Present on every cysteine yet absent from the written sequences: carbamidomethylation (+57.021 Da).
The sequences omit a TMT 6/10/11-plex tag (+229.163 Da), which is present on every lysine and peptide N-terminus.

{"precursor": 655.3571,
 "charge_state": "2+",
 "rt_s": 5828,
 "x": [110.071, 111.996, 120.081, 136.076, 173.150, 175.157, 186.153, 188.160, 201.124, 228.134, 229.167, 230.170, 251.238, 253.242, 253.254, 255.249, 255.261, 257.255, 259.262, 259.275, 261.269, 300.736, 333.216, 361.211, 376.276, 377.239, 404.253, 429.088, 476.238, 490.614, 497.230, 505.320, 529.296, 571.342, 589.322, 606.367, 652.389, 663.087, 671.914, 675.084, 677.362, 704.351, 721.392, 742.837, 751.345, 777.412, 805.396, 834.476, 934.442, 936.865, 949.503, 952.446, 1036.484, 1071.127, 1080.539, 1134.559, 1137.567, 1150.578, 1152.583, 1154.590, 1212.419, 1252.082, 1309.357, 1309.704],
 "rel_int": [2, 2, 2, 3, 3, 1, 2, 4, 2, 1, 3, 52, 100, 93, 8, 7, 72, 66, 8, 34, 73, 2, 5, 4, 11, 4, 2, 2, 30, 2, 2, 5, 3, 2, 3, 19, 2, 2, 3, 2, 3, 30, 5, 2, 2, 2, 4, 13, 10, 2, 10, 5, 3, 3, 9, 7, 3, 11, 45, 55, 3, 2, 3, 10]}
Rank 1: MDLDTEK (secure)
Modified residues: only the fixed ones
Chemical formula: C50[13C]8H98N10[15N]2O19S
Mass error: -0.3 ppm
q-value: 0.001
Source protein: Rootletin (MGAL_10B030738, A0A8B6DTX0)
Position in protein: 834-840
Taxon: Mytilus galloprovincialis
Observed mass: 1308.700 Da
Peak assignments: 230.170 [cleaved tag], 333.216 [a1], 361.211 [b1], 376.276 [y1], 476.238 [b2], 505.320 [y2], 589.322 [b3], 606.367 [y3], 704.351 [b4], 721.392 [y4], 805.396 [b5], 834.476 [y5], 934.442 [b6], 949.503 [y6], 1309.704 [p]

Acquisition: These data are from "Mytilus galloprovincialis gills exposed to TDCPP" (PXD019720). The specimen is from Mytilus galloprovincialis. Sample details: run type: fraction series; material: gills; mixed conditions: control, solvent control (acetone) and TDCPP 10 µg/L at 7 and 28 days; extract: high pH reversed-phase peptide fraction; fraction: fraction 2. The digesting enzyme was trypsin. Instrument = LTQ Orbitrap Elite.